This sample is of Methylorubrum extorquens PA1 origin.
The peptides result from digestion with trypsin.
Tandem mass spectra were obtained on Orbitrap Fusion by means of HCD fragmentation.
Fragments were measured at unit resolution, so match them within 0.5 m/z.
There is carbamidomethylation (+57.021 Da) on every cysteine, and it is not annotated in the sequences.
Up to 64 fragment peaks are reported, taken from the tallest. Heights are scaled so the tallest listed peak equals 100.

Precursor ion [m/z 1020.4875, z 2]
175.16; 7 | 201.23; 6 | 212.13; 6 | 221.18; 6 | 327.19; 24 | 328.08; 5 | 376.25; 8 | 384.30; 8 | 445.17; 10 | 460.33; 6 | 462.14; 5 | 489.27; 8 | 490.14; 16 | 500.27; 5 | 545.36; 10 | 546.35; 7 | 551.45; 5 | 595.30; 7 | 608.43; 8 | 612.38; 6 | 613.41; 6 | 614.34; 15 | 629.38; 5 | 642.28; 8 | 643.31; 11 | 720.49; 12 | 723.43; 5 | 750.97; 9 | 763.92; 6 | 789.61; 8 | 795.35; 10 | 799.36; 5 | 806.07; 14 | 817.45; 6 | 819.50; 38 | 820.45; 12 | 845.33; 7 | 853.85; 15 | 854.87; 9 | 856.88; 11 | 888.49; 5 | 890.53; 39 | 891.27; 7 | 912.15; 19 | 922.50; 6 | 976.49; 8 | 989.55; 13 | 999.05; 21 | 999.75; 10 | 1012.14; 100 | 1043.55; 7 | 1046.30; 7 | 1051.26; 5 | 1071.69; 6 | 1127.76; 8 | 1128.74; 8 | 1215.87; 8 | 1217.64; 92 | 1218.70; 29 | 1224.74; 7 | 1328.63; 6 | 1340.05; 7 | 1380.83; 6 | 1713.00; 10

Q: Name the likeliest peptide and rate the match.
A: YGLPNDYPMVAPNYAAQR [99%]

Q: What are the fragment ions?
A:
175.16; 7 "y1" | 201.23; 6 "n/a" | 212.13; 6 "n/a" | 221.18; 6 "b2" | 327.19; 24 "n/a" | 328.08; 5 "n/a" | 376.25; 8 "n/a" | 384.30; 8 "n/a" | 445.17; 10 "y4" | 460.33; 6 "n/a" | 462.14; 5 "n/a" | 489.27; 8 "n/a" | 490.14; 16 "n/a" | 500.27; 5 "n/a" | 545.36; 10 "b5" | 546.35; 7 "n/a" | 551.45; 5 "n/a" | 595.30; 7 "n/a" | 608.43; 8 "y5" | 612.38; 6 "n/a" | 613.41; 6 "n/a" | 614.34; 15 "n/a" | 629.38; 5 "n/a" | 642.28; 8 "b6-H2O" | 643.31; 11 "b6-NH3" | 720.49; 12 "n/a" | 723.43; 5 "n/a" | 750.97; 9 "n/a" | 763.92; 6 "n/a" | 789.61; 8 "n/a" | 795.35; 10 "a7" | 799.36; 5 "n/a" | 806.07; 14 "n/a" | 817.45; 6 "n/a" | 819.50; 38 "y7" | 820.45; 12 "y7 iso1" | 845.33; 7 "n/a" | 853.85; 15 "y15^2" | 854.87; 9 "n/a" | 856.88; 11 "n/a" | 888.49; 5 "n/a" | 890.53; 39 "y8" | 891.27; 7 "n/a" | 912.15; 19 "n/a" | 922.50; 6 "n/a" | 976.49; 8 "n/a" | 989.55; 13 "y9" | 999.05; 21 "n/a" | 999.75; 10 "n/a" | 1012.14; 100 "n/a" | 1043.55; 7 "n/a" | 1046.30; 7 "n/a" | 1051.26; 5 "n/a" | 1071.69; 6 "n/a" | 1127.76; 8 "n/a" | 1128.74; 8 "n/a" | 1215.87; 8 "n/a" | 1217.64; 92 "y11" | 1218.70; 29 "y11 iso1" | 1224.74; 7 "n/a" | 1328.63; 6 "n/a" | 1340.05; 7 "n/a" | 1380.83; 6 "y12" | 1713.00; 10 "n/a"

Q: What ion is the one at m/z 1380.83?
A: The identity of the m/z 1380.83 peak is y12: the last 12 residues (YPMVAPNYAAQR), charge 1+.

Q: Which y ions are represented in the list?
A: y1, y4, y5, y7, y8, y9, y11, y12 and y15.